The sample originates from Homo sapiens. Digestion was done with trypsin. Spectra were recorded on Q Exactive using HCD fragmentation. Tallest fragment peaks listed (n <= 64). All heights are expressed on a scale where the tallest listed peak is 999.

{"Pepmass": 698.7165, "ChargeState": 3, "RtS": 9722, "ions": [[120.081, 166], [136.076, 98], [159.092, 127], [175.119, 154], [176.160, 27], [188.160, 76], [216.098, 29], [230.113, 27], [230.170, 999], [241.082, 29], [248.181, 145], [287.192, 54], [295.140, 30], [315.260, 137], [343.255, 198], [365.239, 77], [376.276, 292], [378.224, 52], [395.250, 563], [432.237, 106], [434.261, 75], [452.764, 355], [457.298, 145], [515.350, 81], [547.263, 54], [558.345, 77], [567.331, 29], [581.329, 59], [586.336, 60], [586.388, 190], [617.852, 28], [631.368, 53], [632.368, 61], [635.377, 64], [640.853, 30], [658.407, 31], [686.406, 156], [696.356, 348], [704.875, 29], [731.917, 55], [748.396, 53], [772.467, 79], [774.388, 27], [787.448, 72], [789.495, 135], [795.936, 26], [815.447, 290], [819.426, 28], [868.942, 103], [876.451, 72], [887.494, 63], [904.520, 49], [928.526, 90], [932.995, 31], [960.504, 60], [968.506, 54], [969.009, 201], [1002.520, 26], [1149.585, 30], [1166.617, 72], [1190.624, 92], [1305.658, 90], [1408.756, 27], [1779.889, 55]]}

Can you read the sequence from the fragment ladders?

Converting the precursor at m/z 698.7165 (3+) to neutral mass gives 2093.128 Da.

Beginning at water plus a proton (19.018), read the y ions from the C-terminus:
y1 376.276: +357.258 = K(+229.16)
y 789.495: +413.219 = residues left unassigned
y 904.520: +115.025 = D
y 1166.617: +262.097 = a gap that fits D + F, or M + M (order open)
y 1408.756: +242.139 = a gap that fits E + L/I (order open)
Delta (MH+ - last y): 685.38 = residues left unassigned

b ions, from the N-terminus, starting at a proton (1.007):
b1 343.255: +342.248 = L/I with the terminal +229.16
b2 457.298: +114.043 = N
b3 558.345: +101.047 = T
b4 686.406: +128.061 = Q
b5 815.447: +129.041 = E
b6 928.526: +113.079 = L/I
b8 1190.624: +262.098 = a gap that fits D + F, or M + M (order open)
b9 1305.658: +115.034 = D

That gives [+229.1629]-LNTQEL<262.098>D<413.219>K[+229.1629]; these steps do not settle the rest. I and L are not distinguished.

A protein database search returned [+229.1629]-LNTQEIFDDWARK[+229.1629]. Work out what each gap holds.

FD weighs 262.095, for the gap of 262.098.
WAR weighs 413.218, for the gap of 413.219.
Its calculated mass is 2093.131 Da, and the precursor gives 2093.128.

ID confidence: very high, 99%
Annotation: 120.081 Imm-F | 159.092 Imm-W | 216.098 int NT | 230.113 int TQ | 230.170 cleaved tag | 315.260 a1 | 343.255 b1 | 376.276 y1 | 395.250 y4(2+) | 452.764 y5(2+) | 457.298 b2 | 515.350 y2-NH3 | 558.345 b3 | 586.388 y3-NH3 | 658.407 a4 | 686.406 b4 | 696.356 y9-NH3(2+) | 704.875 y9(2+) | 772.467 y4-NH3 | 787.448 a5 | 789.495 y4 | 815.447 b5 | 819.426 y11(2+) | 876.451 y12(2+) | 887.494 y5-NH3 | 904.520 y5 | 928.526 b6 | 1002.520 y6-NH3 | 1149.585 y7-NH3 | 1166.617 y7 | 1190.624 b8 | 1305.658 b9 | 1408.756 y9